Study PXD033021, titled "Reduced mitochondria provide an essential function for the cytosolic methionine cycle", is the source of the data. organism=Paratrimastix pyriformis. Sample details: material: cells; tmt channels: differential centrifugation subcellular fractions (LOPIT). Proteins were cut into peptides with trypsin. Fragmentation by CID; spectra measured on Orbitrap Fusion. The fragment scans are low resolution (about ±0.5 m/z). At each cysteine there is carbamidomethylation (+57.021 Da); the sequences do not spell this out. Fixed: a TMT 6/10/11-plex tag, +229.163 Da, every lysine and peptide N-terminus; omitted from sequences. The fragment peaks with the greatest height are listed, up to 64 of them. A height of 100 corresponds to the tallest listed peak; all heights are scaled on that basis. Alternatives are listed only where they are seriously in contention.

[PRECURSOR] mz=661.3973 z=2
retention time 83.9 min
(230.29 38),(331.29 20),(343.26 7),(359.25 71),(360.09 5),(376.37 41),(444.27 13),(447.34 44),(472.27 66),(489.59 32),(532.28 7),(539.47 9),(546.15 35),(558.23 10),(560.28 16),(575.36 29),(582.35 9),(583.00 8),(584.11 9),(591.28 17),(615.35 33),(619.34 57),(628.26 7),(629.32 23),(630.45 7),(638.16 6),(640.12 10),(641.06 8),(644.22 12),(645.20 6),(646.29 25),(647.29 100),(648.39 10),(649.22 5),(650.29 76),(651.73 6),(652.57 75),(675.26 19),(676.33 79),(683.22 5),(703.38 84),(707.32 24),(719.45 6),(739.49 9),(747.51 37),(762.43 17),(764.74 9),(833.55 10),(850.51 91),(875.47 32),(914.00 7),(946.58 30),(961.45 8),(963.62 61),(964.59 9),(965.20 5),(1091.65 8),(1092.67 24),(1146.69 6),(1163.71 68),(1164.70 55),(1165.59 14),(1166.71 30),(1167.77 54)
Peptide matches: {"ELFGAQAK": 0.99}
Calculated mass: 1320.7807 Da | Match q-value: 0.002 | Protein's organism: Paratrimastix pyriformis | Observed mass: 1320.780 Da
Fragment annotation: 376.37 -> y1; 447.34 -> y2; 575.36 -> y3; 646.29 -> y4; 703.38 -> y5; 850.51 -> y6; 963.62 -> y7; 359.25 -> b1; 472.27 -> b2; 619.34 -> b3; 676.33 -> b4; 747.51 -> b5; 875.47 -> b6; 629.32 -> y4-NH3; 833.55 -> y6-NH3; 331.29 -> a1; 444.27 -> a2; 591.28 -> a3; 719.45 -> a5; 946.58 -> b7 or y7-NH3; 652.57 -> precursor-H2O^2; 360.09 -> b1 13C; 630.45 -> y4-NH3 13C; 964.59 -> y7 13C